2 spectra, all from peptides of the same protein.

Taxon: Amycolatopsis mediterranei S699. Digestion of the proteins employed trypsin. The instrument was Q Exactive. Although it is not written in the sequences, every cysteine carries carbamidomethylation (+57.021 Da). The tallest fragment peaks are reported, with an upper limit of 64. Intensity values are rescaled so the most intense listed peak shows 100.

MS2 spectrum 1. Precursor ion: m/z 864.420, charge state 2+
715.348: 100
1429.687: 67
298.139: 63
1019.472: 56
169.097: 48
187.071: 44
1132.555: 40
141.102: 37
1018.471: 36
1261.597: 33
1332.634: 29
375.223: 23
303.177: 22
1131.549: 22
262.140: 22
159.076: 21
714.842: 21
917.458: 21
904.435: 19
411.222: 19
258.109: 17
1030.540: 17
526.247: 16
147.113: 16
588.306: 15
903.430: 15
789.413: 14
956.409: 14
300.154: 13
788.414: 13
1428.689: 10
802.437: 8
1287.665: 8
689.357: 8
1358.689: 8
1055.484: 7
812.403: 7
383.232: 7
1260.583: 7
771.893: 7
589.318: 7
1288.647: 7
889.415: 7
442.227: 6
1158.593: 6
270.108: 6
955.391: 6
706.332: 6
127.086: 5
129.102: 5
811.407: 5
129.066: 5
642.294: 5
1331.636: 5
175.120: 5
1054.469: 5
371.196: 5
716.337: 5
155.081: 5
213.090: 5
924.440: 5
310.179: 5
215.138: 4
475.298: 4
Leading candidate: DALPAEIDDAQDVLDK
Confidence: 99%
Fragment annotation: [(298.139, "int(PAE)"), (187.071, "b2"), (1018.471, "y9"), (375.223, "y3"), (1131.549, "y10"), (262.140, "y2"), (159.076, "a2"), (714.842, "y13 2+"), (411.222, "int(LPAE)"), (526.247, "int(PAEID)"), (147.113, "y1"), (903.430, "y8"), (300.154, "b3"), (788.414, "y7"), (1428.689, "y13"), (1260.583, "y11"), (589.318, "y5"), (706.332, "y13-NH3 2+"), (129.102, "y1-H2O"), (1331.636, "y12")]
Likely co-fragmented peptide: GAELAEQLDLTGLDQR (2+, m/z 864.94): b2 129.066, y1 175.120, b3 258.109, y2 303.177, b5 442.227, y5 588.306, y6 689.357, y7 802.437, y12 1358.689

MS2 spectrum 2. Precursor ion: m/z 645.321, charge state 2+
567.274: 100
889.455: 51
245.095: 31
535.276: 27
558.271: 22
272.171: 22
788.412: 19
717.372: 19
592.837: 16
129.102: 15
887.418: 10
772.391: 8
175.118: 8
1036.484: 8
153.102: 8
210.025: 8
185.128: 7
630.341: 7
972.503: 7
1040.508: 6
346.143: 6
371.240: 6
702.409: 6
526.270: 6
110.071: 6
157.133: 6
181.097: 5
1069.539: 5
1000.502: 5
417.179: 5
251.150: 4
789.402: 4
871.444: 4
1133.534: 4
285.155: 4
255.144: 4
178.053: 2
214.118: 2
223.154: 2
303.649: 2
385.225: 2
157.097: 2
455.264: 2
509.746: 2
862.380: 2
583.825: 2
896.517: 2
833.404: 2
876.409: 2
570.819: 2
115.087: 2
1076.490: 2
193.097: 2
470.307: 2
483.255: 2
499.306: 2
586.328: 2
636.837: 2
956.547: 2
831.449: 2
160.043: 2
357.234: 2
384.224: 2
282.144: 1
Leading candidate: GVPM(+15.99)TASCVVPR
Confidence: 99%
Fragment annotation: [(567.274, "y10 2+"), (889.455, "y8"), (245.095, "int(PM(+15.99))"), (535.276, "y10-CH4SO 2+"), (558.271, "y10-H2O 2+"), (272.171, "y2"), (788.412, "y7"), (717.372, "y6"), (129.102, "a2"), (175.118, "y1"), (1036.484, "y9"), (630.341, "y5"), (346.143, "int(PM(+15.99)T)"), (371.240, "y3"), (1069.539, "y10-CH4SO"), (417.179, "int(PM(+15.99)TA)"), (871.444, "y8-H2O"), (1133.534, "y10"), (255.144, "y2-NH3"), (157.097, "b2"), (509.746, "y9-H2O 2+"), (470.307, "y4")]

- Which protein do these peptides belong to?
  Cell division initiation protein (RAM_09100, A0A9R0NTF3).

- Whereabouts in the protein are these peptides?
  GVPMTASCVVPR (20-31), DALPAEIDDAQDVLDK (43-58).

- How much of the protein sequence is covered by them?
  The sequence coverage is 28 of 242 residues, equal to 12%.